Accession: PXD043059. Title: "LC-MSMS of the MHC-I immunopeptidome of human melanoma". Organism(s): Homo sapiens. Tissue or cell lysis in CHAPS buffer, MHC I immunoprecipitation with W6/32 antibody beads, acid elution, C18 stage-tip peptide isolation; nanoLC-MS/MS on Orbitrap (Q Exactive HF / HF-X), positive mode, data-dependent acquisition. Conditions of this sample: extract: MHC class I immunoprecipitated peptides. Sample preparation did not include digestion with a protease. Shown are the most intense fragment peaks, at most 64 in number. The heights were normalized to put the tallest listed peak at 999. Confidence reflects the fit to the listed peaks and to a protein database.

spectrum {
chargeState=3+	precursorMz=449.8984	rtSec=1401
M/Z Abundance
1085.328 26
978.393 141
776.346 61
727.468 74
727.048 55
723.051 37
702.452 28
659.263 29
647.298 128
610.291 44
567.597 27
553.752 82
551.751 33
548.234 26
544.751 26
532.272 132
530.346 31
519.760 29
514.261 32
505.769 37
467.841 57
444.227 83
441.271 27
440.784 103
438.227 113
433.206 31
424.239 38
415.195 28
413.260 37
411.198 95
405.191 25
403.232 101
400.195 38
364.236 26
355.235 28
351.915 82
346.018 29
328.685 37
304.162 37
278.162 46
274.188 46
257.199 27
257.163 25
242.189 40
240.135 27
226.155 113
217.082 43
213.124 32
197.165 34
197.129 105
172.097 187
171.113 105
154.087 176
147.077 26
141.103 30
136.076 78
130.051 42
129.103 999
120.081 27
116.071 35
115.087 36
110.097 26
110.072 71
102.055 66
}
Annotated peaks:
y8: 978.393
y4: 532.272
y5: 647.298
y3: 403.232
parent-NH3^3+: 444.227
y9^2+: 553.752
E immonium: 102.055
y6: 776.346
y2: 274.188
b5-NH3^2+: 278.162
y10^2+: 610.291
b2: 242.189
b7-NH3^2+: 400.195
y4-H2O: 514.261
internal EER: 415.195
y9-H2O^2+: 544.751
y2-NH3: 257.163
Putative peptide: KLKSDEDEERV
Posterior probability: 99%
Competing matches: none close
Intensity explained: 25%
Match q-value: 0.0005
Organism: Homo sapiens
Observed mass: 1346.673 Da
Order not fixed by the main ion series: S4-D5, R10-V11